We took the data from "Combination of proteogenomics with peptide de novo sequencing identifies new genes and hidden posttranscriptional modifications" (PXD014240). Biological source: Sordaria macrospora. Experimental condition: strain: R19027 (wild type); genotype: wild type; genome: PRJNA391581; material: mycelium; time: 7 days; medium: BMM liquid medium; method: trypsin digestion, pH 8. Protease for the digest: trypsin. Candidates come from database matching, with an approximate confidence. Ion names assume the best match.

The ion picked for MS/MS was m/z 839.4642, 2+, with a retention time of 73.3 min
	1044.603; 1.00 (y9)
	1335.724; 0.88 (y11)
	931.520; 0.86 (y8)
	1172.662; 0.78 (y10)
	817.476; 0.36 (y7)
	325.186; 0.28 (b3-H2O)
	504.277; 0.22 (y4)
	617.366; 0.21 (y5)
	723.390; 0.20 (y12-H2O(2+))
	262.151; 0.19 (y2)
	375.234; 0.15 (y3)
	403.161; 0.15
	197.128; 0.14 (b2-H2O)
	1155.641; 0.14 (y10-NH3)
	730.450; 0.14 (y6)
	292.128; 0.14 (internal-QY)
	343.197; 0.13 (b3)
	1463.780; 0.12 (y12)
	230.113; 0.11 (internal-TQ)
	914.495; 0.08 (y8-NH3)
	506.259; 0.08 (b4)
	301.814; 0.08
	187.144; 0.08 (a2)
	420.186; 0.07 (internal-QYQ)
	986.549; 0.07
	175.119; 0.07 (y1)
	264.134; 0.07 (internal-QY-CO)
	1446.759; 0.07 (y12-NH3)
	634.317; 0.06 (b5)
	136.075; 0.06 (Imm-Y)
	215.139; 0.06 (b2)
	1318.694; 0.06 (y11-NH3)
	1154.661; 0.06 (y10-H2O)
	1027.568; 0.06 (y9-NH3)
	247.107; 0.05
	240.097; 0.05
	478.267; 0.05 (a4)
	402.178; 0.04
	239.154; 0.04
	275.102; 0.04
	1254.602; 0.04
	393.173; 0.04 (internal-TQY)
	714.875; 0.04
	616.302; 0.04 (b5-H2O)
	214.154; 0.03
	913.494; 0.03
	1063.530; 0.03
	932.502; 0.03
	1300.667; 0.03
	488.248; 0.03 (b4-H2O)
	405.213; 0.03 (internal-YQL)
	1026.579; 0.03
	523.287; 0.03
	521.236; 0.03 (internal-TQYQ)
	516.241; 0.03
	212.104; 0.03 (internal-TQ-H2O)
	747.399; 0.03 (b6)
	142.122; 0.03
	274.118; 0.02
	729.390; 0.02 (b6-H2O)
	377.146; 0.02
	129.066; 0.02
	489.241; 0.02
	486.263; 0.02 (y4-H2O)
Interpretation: LTQYQLNSLLEISR
Posterior probability: 0.99
Molecular formula: C74H124N20O24 | Bonds covered: 12 of 13 | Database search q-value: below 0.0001 | From protein: Vacuolar protein sorting-associated protein (SMACR_09548, A0A8S8ZY54) | Taxon: Sordaria macrospora | Observed mass: 1676.914 Da